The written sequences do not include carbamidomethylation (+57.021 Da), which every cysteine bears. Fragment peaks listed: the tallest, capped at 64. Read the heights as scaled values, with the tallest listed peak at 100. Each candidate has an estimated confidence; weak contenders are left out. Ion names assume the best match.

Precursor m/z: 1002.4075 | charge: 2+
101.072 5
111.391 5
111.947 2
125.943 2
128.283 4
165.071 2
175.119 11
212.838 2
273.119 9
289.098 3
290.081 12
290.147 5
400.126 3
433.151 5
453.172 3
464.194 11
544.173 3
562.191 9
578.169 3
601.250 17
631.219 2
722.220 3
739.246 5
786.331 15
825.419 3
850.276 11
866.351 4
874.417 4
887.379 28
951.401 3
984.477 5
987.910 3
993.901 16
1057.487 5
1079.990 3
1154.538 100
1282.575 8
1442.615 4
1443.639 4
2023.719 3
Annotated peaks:
101.072 imm. Q
175.119 y1
273.119 b3
289.098 internal QC
290.081 internal CE
433.151 b4
464.194 y3
544.173 b5-H2O
562.191 b5
578.169 internal QCEC
601.250 y4
722.220 b6
786.331 y6
850.276 b7
866.351 y14²⁺
887.379 y7
993.901 precursor-NH3²⁺
1057.487 y9
1154.538 y10
1442.615 y12
Call: SGQCECQPGITGQHCER
Confidence: 0.99
PTMs: only the fixed ones
Calculated monoisotopic mass: 2002.8044 Da
Bond coverage: 11 of 16
Residues whose order the peaks leave open: S1-Q3, G9-I10, G12-Q13, C15-E16

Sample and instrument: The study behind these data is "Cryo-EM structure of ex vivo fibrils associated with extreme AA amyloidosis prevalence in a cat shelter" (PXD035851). The sample originates from Felis catus. Conditions of this sample: strain: domestic short hair; material: kidney; health: AA amyloidosis with renal failure; setting: animal shelter. The proteins had been digested by trypsin. MS2 spectra: HCD, acquired on Q Exactive.